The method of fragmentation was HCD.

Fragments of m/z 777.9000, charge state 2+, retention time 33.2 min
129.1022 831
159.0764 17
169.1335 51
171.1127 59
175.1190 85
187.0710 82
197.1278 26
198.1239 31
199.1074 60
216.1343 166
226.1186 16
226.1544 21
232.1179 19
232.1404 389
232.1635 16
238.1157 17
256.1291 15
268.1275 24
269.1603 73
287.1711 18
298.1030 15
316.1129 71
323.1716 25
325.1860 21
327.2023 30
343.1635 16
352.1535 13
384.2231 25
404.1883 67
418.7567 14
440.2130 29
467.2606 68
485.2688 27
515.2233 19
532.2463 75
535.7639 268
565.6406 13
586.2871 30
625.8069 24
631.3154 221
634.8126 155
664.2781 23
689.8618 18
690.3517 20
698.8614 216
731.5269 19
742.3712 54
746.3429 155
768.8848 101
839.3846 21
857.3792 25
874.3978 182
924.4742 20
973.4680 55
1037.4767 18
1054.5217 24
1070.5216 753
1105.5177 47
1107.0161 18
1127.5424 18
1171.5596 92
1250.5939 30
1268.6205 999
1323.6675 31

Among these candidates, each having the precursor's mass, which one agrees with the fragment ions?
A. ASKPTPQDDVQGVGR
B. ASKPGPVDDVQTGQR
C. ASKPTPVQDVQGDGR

Answer: C (ASKPTPVQDVQGDGR). Matching b and y ions: 16 for A, 10 for B and 21 for C.

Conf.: 0.99
Matched peaks: b2 = 159.0764, int PV-CO = 169.1335, int PT-CO = 171.1127, y1 = 175.1190, int PV = 197.1278, int SK-H2O = 198.1239, int PT = 199.1074, int SK = 216.1343, int KP = 226.1544, y2 = 232.1404, b3-H2O = 269.1603, b3 = 287.1711, int PVQ = 325.1860, int KPT = 327.2023, int VQD = 343.1635, b4 = 384.2231, y4 = 404.1883, int PVQD = 440.2130, b5-H2O = 467.2606, b5 = 485.2688, y5-NH3 = 515.2233, y5 = 532.2463, y10++ = 535.7639, y11++ = 586.2871, y12-H2O++ = 625.8069, y6 = 631.3154, y12++ = 634.8126, y13-H2O++ = 689.8618, y13-NH3++ = 690.3517, y13++ = 698.8614, y14++ = 742.3712, y7 = 746.3429, parent-H2O++ = 768.8848, y8-NH3 = 857.3792, y8 = 874.3978, b9 = 924.4742, y9 = 973.4680, y10 = 1070.5216, y11 = 1171.5596, y12 = 1268.6205